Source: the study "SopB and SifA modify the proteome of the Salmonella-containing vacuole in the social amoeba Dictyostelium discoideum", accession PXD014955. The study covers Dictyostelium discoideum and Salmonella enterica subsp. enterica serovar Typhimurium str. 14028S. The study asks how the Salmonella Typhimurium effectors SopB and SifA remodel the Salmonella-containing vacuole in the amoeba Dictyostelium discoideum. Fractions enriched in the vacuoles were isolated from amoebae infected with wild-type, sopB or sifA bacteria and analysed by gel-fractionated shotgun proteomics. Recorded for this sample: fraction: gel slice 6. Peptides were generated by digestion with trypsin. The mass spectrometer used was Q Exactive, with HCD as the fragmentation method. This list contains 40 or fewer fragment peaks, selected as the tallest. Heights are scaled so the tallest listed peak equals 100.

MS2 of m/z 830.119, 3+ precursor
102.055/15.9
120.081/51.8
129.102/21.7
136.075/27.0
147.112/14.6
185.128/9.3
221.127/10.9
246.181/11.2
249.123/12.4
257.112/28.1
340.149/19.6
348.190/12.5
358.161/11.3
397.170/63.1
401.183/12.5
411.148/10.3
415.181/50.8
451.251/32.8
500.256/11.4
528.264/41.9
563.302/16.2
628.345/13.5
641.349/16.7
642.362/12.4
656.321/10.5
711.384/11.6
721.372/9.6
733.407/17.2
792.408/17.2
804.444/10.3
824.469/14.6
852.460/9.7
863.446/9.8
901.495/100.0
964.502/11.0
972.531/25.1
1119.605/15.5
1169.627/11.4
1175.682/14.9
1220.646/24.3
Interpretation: (fo)-VETGIIKPGM(ox)VVTFAPAGLSTEVK [highly likely, 90%]
Calculated monoisotopic mass: 2487.3295 Da; Precursor neutral mass: 2487.335 Da
Peak labels:
m/z 901.495: y_9+
m/z 397.170: b_4-H2O+
m/z 120.081: imm(F)
m/z 415.181: b_4+
m/z 528.264: b_5+
m/z 451.251: y_9++
m/z 257.112: b_2+
m/z 972.531: y_10+
m/z 1220.646: y_12+
m/z 129.102: y_1-H2O+
m/z 340.149: b_3-H2O+
m/z 733.407: y_7+
m/z 641.349: b_6+
m/z 563.302: y_5+
m/z 102.055: imm(E)
m/z 1119.605: y_11+
m/z 147.112: y_1+
m/z 348.190: internal VTF
m/z 401.183: internal PGM(ox)V
m/z 249.123: internal TF
m/z 500.256: internal PGM(ox)VV
m/z 1169.627: b_11+
m/z 358.161: b_3+
m/z 246.181: y_2+
m/z 221.127: internal TF-CO
m/z 804.444: y_8+